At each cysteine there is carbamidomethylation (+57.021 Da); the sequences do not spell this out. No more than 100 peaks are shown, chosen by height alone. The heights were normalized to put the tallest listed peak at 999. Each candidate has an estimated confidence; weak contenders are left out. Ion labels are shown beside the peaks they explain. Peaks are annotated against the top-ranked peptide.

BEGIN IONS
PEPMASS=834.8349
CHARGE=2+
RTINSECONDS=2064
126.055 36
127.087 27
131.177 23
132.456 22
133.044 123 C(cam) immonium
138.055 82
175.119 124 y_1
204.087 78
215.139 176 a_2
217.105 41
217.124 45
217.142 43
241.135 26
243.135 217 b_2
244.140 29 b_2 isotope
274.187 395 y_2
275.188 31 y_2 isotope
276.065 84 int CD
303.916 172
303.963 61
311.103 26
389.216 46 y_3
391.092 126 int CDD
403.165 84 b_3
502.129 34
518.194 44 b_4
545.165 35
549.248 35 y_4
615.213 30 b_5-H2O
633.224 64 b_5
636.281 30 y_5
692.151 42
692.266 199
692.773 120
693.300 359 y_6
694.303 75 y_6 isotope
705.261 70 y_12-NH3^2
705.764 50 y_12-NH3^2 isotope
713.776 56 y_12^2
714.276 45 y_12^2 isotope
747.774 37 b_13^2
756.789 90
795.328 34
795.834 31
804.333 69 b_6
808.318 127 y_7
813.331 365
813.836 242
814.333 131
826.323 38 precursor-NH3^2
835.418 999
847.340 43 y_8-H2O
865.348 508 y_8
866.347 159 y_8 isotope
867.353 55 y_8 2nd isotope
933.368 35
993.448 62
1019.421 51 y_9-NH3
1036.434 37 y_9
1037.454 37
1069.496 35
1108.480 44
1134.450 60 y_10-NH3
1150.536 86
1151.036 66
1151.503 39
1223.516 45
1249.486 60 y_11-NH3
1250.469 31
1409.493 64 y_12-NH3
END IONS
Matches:
1. IECDDK(+43.01)GDGSCDVR: probable
Mods: carbamylation on K6 | Mass error: +2.2 ppm | Backbone bonds with an ion: 12 of 13 | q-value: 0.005 | Neutral mass: 1667.655 Da | Order not fixed by the main ion series: I1-E2

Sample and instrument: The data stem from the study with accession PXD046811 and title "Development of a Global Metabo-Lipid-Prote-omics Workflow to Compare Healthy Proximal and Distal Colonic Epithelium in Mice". Source organism: Mus musculus. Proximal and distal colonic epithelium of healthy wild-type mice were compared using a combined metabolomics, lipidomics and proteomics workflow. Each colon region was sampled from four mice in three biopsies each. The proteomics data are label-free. Conditions of this sample: genotype: wild type; health: healthy. Digestion protease: trypsin. The spectra come from Q Exactive HF-X, and fragmentation was by HCD.